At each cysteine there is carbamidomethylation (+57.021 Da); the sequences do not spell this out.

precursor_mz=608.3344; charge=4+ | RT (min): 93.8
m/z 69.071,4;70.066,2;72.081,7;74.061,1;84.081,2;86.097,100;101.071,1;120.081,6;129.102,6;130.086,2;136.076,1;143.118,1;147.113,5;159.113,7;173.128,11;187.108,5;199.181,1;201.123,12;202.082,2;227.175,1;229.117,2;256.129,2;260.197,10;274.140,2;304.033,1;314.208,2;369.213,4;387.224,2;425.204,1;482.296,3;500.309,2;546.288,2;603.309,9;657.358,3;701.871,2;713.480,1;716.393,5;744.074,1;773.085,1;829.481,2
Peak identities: [(147.113, "y1"), (74.061, "y1 2+"), (260.197, "y2"), (657.358, "y6"), (701.871, "y12 2+"), (744.074, "y20 3+"), (773.085, "y21 3+"), (201.123, "b2"), (129.102, "y1-H2O"), (130.086, "y1-NH3"), (173.128, "a2"), (199.181, "int IL-CO"), (227.175, "int IL"), (229.117, "int LD"), (314.208, "int ISI"), (70.066, "immonium P"), (84.081, "immonium K-NH3"), (86.097, "immonium L/I"), (101.071, "immonium Q"), (120.081, "immonium F")]
Possible identities:
* ISGTDKISILDLQNFKPGQDIK (fairly high)
Molecular formula: C108H180N28O35; Calculated mass: 2429.3166 Da; Precursor error: -3.3 ppm; Bonds covered: 6 of 21; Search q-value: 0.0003; Protein match: Aconitate hydratase, mitochondrial (CNAG_01137, J9VL89); Protein positions: 723-744; Protein's organism: Cryptococcus neoformans; Observed mass: 2429.308 Da; Residues whose order the peaks leave open: G3-L10, D11-K16, P17-D20
Likely also present: SVSLLLGEELR, 2+, precursor 608.35. Ions: b2 187.108, b3 274.140, b4 387.224, b5 500.309, y4 546.288, y5 603.309, y6 716.393, y7 829.481

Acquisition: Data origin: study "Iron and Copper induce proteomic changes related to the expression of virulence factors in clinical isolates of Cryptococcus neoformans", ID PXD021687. The sample material stems from Cryptococcus neoformans VNI. Experimental condition: strain: clinical isolate 2807 (VNI); material: cytoplasmic protein extract of yeast cells; medium: minimal medium. Enzyme: trypsin. The instrument in this experiment was Q Exactive HF.